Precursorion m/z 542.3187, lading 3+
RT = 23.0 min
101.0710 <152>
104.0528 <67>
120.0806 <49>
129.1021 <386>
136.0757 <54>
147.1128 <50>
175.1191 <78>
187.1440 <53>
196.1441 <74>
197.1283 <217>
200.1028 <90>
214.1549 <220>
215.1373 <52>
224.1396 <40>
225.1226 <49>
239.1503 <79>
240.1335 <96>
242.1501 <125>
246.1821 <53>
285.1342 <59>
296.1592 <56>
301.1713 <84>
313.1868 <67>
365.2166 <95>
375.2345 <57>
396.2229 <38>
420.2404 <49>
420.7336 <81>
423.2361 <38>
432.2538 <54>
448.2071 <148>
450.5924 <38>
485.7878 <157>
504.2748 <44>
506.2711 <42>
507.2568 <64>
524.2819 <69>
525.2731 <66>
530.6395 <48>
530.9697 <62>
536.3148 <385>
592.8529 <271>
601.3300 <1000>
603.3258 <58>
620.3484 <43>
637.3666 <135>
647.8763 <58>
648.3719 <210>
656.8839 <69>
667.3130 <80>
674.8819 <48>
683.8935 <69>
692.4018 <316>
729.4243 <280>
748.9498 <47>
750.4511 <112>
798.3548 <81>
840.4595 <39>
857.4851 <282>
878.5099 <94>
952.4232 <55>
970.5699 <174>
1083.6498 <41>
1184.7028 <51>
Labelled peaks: 175.1191: y1 +R; 375.2345: y3 +TV; 504.2748: y4 +E; 601.3300: y5 +P; 301.1713: y5++; 729.4243: y6 +K; 365.2166: y6++; 857.4851: y7 +Q; 970.5699: y8 +L; 485.7878: y8++; 1083.6498: y9 +L; 1184.7028: y10 +T; 592.8529: y10++; 656.8839: y11++ +Q; 692.4018: y12++ +A; 748.9498: y13++ +L; 242.1501: b2 +QL; 313.1868: b3 +A; 840.4595: y7-NH3; 420.2404: y7-H2O++; 420.7336: y7-NH3++; 647.8763: y11-H2O++; 648.3719: y11-NH3++; 683.8935: y12-NH3++; 224.1396: b2-H2O; 225.1226: b2-NH3; 296.1592: b3-NH3; 423.2361: b4-H2O; 524.2819: b5-H2O; 637.3666: b6-H2O; 750.4511: b7-H2O; 878.5099: b8-H2O; 101.0710: a1; 214.1549: a2; 536.3148: parent-H2O+++; 187.1440: int TL-CO; 197.1283: int TL-H2O; 200.1028: int AQ; 215.1373: int TL
Putative IDs:
1. QLAQTLLQKPETVR (confident, 99%)
Chemical formula: C71H125N21O22; Precursor mass error: +2.1 ppm; Cleavages seen: 12 of 13; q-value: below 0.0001; Source protein: DEAD-box ATP-dependent RNA helicase RhpA (Amuc_0015, B2UL73); Position in protein: 198-211; Protein's organism: Akkermansia muciniphila; Measured neutral mass: 1623.934 Da; Stretches of unproven order: T12-V13

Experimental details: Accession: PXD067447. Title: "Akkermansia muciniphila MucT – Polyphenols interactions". Biological source: Akkermansia muciniphila ATCC BAA-835. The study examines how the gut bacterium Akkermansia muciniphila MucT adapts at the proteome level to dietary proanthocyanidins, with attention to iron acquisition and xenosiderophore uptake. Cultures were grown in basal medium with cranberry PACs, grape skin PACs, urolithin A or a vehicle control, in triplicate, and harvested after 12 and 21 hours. Recorded for this sample: strain: MucT (ATCC BAA-835); material: cells; medium: basal medium; treatment: vehicle control; time: 12 h. The sample was digested using trypsin. Measured on Orbitrap Exploris 480 (HCD).